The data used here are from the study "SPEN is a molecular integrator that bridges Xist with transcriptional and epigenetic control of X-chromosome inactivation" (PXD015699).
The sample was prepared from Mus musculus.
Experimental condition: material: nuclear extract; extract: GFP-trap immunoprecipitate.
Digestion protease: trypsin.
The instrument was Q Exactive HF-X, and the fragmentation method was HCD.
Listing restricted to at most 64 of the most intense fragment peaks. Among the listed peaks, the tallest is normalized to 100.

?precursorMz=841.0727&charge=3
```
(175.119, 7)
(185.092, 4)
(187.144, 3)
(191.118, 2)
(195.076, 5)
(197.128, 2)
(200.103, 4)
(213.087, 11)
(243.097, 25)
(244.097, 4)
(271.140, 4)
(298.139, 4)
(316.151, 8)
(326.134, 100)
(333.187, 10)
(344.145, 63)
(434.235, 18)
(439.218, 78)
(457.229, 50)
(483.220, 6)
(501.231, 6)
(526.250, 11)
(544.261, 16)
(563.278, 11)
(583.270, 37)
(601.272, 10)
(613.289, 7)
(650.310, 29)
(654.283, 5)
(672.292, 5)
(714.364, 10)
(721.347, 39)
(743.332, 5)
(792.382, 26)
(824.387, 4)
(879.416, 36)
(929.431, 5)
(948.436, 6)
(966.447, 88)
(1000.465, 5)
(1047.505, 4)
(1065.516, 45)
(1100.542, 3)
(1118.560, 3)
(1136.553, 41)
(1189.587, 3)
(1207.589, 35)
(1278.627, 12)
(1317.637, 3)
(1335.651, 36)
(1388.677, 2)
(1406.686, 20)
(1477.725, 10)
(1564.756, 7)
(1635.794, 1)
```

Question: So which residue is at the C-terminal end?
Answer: It is arginine (R).

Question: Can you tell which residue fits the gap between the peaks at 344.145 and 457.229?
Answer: Gap of 113.084 observed, consistent with residue mass 113.084 for leucine or isoleucine (L/I).

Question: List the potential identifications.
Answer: (ac)-AETLSGLGDASAAGAAAVSSAASETGTR [high, 99%]

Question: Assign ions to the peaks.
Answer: y1 = 175.119, y3 = 333.187, y4 = 434.235, y5 = 563.278, y6 = 650.310, y7 = 721.347, y8 = 792.382, y9 = 879.416, y10 = 966.447, y11 = 1065.516, y12 = 1136.553, y13 = 1207.589, y14 = 1278.627, y15 = 1335.651, y16 = 1406.686, y17 = 1477.725, y18 = 1564.756, y19 = 1635.794, b2 = 243.097, b3 = 344.145, b4 = 457.229, b5 = 544.261, b7 = 714.364, y10-H2O = 948.436, y11-H2O = 1047.505, y13-H2O = 1189.587, y15-H2O = 1317.637, y16-H2O = 1388.677, b3-H2O = 326.134, b4-H2O = 439.218, b5-H2O = 526.250, b6-H2O = 583.270, a3 = 316.151, int(AAG) = 200.103, int(AAGA) = 271.140

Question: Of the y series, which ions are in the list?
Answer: y1, y3, y4, y5, y6, y7, y8, y9, y10, y11, y12, y13, y14, y15, y16, y17, y18 and y19.

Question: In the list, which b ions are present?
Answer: b2, b3, b4, b5 and b7.